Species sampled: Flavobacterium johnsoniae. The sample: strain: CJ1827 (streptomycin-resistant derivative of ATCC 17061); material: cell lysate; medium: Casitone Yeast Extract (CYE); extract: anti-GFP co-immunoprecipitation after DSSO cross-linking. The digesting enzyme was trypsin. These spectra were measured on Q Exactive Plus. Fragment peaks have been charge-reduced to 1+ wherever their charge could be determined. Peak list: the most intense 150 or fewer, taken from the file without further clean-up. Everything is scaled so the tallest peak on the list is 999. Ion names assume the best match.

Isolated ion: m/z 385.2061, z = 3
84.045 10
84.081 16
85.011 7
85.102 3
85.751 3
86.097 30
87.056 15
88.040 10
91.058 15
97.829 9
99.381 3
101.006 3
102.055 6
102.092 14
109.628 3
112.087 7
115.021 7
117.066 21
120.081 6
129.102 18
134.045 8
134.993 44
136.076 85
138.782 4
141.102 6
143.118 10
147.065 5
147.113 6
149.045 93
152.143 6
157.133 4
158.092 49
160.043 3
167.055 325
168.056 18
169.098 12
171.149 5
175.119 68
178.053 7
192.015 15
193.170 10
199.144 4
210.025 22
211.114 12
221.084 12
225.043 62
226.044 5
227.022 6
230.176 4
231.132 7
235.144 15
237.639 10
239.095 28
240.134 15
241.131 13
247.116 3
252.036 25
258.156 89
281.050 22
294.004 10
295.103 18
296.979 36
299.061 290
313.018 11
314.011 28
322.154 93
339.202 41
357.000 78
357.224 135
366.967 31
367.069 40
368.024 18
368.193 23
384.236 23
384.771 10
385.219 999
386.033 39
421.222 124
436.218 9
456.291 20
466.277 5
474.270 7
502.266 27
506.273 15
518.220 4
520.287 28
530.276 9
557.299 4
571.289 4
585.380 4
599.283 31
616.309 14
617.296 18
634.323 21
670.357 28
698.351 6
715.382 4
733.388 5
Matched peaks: 175.119 is y(1) | 322.154 is y(2) | 421.222 is y(3) | 211.114 is y(3)^2 | 520.287 is y(4) | 634.323 is b(5) | 733.388 is b(6) | 158.092 is y(1)-17 | 258.156 is y(2)-64 | 357.224 is y(3)-64 | 456.291 is y(4)-64 | 240.134 is b(2)-18 | 339.202 is b(3)-18 | 502.266 is b(4)-18 | 616.309 is b(5)-18 | 617.296 is b(5)-17 | 715.382 is b(6)-18 | 102.055 is a(1) | 84.045 is imm(E-18) | 84.081 is imm(K-17) | 87.056 is imm(N) | 112.087 is imm(R-17) | 136.076 is imm(Y)
Top candidate: EKVYNVVM[Oxidation]R (very strong, 99%)
Mods: oxidation on M8 | Chemical formula: C50H84N14O15S | Theoretical neutral mass: 1152.5961 Da | Error: +0.3 ppm | From protein: Polysaccharide export protein (Fjoh_0353, A5FN31) | Organism: Flavobacterium johnsoniae